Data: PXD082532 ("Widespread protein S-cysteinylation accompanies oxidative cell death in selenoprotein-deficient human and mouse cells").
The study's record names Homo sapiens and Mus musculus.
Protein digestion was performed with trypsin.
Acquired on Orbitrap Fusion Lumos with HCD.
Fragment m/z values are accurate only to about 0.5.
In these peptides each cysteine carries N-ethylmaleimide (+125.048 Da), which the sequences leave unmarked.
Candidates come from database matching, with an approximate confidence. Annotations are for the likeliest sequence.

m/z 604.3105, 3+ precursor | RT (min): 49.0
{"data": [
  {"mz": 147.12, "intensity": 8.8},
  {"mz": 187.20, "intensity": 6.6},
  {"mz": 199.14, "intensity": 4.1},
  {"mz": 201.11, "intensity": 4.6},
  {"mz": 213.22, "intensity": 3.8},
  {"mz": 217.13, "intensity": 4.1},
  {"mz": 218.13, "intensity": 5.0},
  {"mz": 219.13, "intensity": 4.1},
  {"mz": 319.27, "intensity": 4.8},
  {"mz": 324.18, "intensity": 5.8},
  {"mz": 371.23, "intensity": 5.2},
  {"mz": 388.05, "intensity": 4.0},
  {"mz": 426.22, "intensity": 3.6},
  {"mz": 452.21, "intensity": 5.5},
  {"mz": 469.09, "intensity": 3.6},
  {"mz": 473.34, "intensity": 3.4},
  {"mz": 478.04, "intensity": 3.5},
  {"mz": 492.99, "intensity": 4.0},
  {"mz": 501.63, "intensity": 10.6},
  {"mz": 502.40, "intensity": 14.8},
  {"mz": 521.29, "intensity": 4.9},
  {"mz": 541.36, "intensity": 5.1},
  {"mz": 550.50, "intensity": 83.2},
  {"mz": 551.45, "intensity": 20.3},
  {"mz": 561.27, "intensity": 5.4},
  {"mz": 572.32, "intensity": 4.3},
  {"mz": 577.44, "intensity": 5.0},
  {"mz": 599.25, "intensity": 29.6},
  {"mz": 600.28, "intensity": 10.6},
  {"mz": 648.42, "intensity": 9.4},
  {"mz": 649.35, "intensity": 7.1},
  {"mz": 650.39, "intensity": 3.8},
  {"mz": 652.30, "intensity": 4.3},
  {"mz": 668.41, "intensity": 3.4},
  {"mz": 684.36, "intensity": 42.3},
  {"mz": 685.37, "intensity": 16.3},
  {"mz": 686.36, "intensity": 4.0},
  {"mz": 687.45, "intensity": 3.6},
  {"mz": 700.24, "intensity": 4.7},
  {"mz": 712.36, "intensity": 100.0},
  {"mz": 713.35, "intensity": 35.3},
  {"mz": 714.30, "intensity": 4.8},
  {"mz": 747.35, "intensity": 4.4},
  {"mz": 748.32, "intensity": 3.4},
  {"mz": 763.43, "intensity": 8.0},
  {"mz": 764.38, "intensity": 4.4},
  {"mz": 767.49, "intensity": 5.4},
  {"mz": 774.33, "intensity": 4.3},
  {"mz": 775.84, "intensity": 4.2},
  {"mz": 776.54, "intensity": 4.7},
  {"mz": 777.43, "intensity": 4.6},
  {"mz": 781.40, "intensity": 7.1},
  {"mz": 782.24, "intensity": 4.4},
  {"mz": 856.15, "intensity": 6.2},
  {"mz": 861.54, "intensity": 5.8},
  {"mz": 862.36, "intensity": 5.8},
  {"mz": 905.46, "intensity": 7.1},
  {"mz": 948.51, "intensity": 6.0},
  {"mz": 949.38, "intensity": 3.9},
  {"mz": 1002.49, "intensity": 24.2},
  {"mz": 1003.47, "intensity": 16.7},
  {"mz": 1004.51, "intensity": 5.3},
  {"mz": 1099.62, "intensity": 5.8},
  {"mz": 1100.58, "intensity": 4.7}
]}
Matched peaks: 147.12 [y(1)+]; 218.13 [y(2)+]; 319.27 [y(3)+]; 561.27 [y(5)+]; 648.42 [y(6)+]; 776.54 [y(7)+]; 905.46 [y(8)+]; 1002.49 [y(9)+]; 501.63 [y(9)++]; 1099.62 [y(10)+]; 550.50 [y(10)++]; 599.25 [b(5)+]; 712.36 [b(6)+]; 201.11 [y(2)-NH3+]; 600.28 [b(5)+ isotope]; 713.35 [b(6)+ isotope]; 1003.47 [y(9)+ isotope]; 1100.58 [y(10)+ isotope]
Top hit: (ac)-DREVGIPPEQSLETAK
Certainty: 0.80
Lower-ranked matches: other 0.20
Neutral mass: 1809.910 Da